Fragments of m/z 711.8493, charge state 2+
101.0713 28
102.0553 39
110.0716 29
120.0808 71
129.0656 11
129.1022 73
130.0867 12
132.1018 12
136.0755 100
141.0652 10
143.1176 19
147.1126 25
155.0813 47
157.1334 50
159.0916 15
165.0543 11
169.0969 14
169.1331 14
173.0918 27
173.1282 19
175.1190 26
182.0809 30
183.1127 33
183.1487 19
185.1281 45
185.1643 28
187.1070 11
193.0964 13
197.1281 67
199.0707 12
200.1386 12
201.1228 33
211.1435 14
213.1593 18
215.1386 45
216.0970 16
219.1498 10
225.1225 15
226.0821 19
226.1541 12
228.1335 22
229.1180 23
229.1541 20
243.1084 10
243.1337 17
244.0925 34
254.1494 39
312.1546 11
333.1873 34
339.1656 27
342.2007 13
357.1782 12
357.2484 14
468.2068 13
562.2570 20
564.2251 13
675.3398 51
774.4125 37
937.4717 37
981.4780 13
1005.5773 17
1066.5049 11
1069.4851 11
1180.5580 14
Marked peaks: 175.12 is y1, 333.19 is y3, 562.26 is y5, 675.34 is y6, 774.41 is y7, 937.47 is y8, 1066.50 is y9, 1180.56 is y10, 243.13 is b2, 357.18 is b3, 225.12 is b2-H2O, 339.17 is b3-H2O, 468.21 is b4-H2O, 102.06 is a1, 215.14 is a2, 136.08 is imm(Y)
Proposed peptide: ELNEYVLNDTGR (99%)
Modified residues: none
Chemical formula: C60H95N17O23
Theoretical neutral mass: 1421.6787 Da
Precursor mass error: +3.8 ppm
Bond coverage: 8 of 11
Measured neutral mass: 1421.684 Da
Residues the ladder does not order: E1-L2, N8-D9, T10-G11

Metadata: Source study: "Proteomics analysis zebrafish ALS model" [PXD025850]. Sample from Danio rerio. Conditions of this sample: material: whole larvae; time: 6 days post fertilization. The enzyme used for digestion was trypsin. Measured on Q Exactive.